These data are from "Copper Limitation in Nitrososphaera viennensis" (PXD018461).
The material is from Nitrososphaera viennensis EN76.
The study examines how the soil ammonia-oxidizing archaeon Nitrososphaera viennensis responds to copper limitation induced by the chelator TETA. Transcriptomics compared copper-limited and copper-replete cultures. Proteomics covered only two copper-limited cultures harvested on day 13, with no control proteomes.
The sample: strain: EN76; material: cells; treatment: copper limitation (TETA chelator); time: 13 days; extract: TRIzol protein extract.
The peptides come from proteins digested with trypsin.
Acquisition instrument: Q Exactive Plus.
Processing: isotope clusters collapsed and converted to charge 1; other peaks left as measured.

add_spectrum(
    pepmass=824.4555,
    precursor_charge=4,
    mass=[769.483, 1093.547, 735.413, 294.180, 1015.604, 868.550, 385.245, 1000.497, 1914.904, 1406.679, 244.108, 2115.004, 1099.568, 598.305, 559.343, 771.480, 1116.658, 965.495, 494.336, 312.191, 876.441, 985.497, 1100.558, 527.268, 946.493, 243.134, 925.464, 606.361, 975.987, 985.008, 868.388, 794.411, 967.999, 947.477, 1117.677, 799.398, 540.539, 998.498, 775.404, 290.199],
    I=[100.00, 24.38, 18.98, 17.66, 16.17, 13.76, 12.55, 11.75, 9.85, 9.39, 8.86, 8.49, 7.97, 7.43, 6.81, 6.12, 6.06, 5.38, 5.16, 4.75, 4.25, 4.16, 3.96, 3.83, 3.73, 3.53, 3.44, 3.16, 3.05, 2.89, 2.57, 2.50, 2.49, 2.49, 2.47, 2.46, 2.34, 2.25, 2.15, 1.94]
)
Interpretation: LIHELETEQPDSKFTVTPLTFVPIGLLEK (prob. 0.90)
Modified residues: none
Theoretical neutral mass: 3293.7799 Da
Precursor error: +3.9 ppm
Bonds covered: 10 of 28
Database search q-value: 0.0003
Source protein: Radical SAM domain protein (NVIE_028400, A0A060HKS1)
Location: 461-489
Peak labels: EL internal 243.134, TPL-H2O internal 294.180, TPL internal 312.191, y7++ 385.245, PIGLL internal 494.336, y5 559.343, b5 606.361, b6 735.413, y7 769.483, y8 868.550, b15-NH3++ 876.441, b16-H2O++ 925.464, b8-H2O 947.477, b8 965.495, b17-H2O++ 975.987, b17++ 985.008, y9 1015.604, b9 1093.547, y10 1116.658